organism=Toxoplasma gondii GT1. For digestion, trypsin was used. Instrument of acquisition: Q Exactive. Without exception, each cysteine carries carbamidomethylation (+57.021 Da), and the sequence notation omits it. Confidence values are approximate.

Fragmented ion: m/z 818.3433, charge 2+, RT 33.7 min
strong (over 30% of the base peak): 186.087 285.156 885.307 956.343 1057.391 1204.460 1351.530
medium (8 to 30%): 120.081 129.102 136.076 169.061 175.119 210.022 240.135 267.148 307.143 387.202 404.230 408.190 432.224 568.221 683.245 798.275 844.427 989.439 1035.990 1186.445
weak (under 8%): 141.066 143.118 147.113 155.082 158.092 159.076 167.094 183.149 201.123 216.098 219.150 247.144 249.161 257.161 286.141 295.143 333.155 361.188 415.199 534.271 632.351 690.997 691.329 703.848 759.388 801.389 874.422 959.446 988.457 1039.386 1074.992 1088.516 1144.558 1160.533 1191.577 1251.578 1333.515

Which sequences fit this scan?
ANVFFTASDDCTCK (very strong)

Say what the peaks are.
{"y1": 147.113, "y2": 307.143, "y3": 408.190, "y4": 568.221, "y5": 683.245, "y6": 798.275, "y7": 885.307, "y8": 956.343, "y9": 1057.391, "y10": 1204.460, "y11": 1351.530, "b2": 186.087, "b3": 285.156, "b4": 432.224, "y1-H2O": 129.102, "y9-H2O": 1039.386, "y10-H2O": 1186.445, "y11-H2O": 1333.515, "b2-NH3": 169.061, "b3-H2O": 267.148, "b4-NH3": 415.199, "a2": 158.092, "a3": 257.161, "a4": 404.230, "int. AS-H2O": 141.066, "int. AS": 159.076, "int. VF-CO": 219.150, "int. VF": 247.144, "int. FF": 295.143, "int. NVF": 361.188, "immonium F": 120.081}

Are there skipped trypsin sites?
Count: 0.

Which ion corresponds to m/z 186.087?
The ion b2 accounts for m/z 186.087: the first 2 residues (AN), charge 1+.

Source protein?
PUL domain-containing protein (TGGT1_288210, S7UQ70), residues 281 to 294.

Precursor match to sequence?
The m/z should be 818.3425 in theory, so the error is +0.9 ppm.